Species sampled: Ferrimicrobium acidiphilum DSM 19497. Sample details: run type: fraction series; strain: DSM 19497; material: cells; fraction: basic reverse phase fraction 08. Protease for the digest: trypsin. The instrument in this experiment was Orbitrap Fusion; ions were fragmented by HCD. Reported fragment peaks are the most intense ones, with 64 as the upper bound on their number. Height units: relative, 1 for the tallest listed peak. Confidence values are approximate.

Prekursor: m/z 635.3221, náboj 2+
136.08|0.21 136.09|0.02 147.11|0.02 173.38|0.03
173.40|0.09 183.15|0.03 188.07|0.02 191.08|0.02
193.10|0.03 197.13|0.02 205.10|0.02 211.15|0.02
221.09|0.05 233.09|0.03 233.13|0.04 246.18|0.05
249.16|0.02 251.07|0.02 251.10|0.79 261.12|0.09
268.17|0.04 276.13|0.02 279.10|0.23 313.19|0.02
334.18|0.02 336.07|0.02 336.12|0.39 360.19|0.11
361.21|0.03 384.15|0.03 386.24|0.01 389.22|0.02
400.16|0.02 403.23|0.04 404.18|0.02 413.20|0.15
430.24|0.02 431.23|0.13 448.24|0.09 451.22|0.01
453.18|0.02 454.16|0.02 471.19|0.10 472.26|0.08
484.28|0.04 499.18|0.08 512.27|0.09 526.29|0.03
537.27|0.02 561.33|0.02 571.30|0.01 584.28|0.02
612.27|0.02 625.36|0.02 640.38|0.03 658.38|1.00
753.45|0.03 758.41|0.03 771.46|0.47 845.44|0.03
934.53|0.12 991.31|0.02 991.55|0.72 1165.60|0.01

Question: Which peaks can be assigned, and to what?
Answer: 147.11 = y1, 246.18 = y2, 361.21 = y3, 448.24 = y4, 561.33 = y5, 658.38 = y6, 771.46 = y7, 386.24 = y7^2+, 934.53 = y8, 991.55 = y9, 279.10 = b2, 336.12 = b3, 499.18 = b4, 612.27 = b5, 753.45 = y7-H2O, 251.10 = a2, 471.19 = a4, 584.28 = a5, 183.15 = LP-CO internal, 193.10 = YG-CO internal, 211.15 = LP internal, 221.09 = YG internal, 334.18 = GYL internal, 384.15 = YGY internal, 413.20 = PLSD internal, 431.23 = GYLP internal, 512.27 = PLSDV internal, 136.08 = Imm-Y

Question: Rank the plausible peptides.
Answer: DYGYLPLSDVK
Match probability: 0.99

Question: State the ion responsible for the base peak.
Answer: The peak at m/z 658.38 comes from y6, that is, the last 6 residues (PLSDVK), charge 1+.

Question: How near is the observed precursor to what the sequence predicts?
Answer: The calculated m/z is 635.3217, so the error is +0.6 ppm.

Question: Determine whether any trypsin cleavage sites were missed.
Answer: None present.

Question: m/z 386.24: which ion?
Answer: m/z 386.24 is due to y7^2+, that is, the last 7 residues (LPLSDVK), charge 2+.